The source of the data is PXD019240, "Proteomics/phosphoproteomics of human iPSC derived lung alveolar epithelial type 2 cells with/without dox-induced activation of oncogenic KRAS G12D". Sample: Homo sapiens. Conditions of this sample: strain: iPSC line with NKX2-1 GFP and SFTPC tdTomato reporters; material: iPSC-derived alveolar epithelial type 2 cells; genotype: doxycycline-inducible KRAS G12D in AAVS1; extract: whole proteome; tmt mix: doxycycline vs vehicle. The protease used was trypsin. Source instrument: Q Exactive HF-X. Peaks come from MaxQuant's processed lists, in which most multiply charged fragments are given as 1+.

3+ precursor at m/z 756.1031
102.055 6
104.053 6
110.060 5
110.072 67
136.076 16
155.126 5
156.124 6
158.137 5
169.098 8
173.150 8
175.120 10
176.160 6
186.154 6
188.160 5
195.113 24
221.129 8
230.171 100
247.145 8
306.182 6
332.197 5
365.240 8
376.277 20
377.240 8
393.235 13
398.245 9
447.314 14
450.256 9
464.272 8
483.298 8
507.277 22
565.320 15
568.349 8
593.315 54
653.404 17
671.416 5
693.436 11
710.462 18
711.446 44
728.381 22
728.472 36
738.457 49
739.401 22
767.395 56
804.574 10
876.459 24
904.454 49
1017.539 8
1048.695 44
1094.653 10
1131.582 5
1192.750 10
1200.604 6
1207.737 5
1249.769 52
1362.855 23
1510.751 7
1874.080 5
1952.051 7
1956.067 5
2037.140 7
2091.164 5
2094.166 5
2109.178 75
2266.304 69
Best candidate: (tmt)-YGGPYHIGGSPFK(tmt)AK(tmt) (prob. 99%)
Mods: a TMT 6/10/11-plex tag on the N-terminus, a TMT 6/10/11-plex tag on K13 and a TMT 6/10/11-plex tag on K15; Molecular formula: C99[13C]12H167N22[15N]3O25; Monoisotopic mass: 2265.2879 Da; Intensity explained: 53%; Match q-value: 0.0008; Protein's organism: Homo sapiens; Measured neutral mass: 2265.287 Da
Ions assigned:
102.055 6 n/a
104.053 6 n/a
110.060 5 n/a
110.072 67 imm. H
136.076 16 imm. Y
155.126 5 n/a
156.124 6 n/a
158.137 5 n/a
169.098 8 n/a
173.150 8 n/a
175.120 10 n/a
176.160 6 n/a
186.154 6 n/a
188.160 5 n/a
195.113 24 n/a
221.129 8 n/a
230.171 100 whole tag
247.145 8 n/a
306.182 6 n/a
332.197 5 n/a
365.240 8 a1
376.277 20 y1
377.240 8 n/a
393.235 13 b1
398.245 9 n/a
447.314 14 y2
450.256 9 b2
464.272 8 n/a
483.298 8 n/a
507.277 22 b3
565.320 15 n/a
568.349 8 n/a
593.315 54 n/a
653.404 17 n/a
671.416 5 n/a
693.436 11 n/a
710.462 18 n/a
711.446 44 n/a
728.381 22 n/a
728.472 36 n/a
738.457 49 n/a
739.401 22 a5
767.395 56 b5
804.574 10 y3
876.459 24 a6
904.454 49 b6
1017.539 8 b7
1048.695 44 y5
1094.653 10 n/a
1131.582 5 b9
1192.750 10 y7
1200.604 6 b10-H2O
1207.737 5 n/a
1249.769 52 y8
1362.855 23 y9
1510.751 7 n/a
1874.080 5 y14
1952.051 7 n/a
1956.067 5 n/a
2037.140 7 n/a
2091.164 5 n/a
2094.166 5 n/a
2109.178 75 n/a
2266.304 69 precursor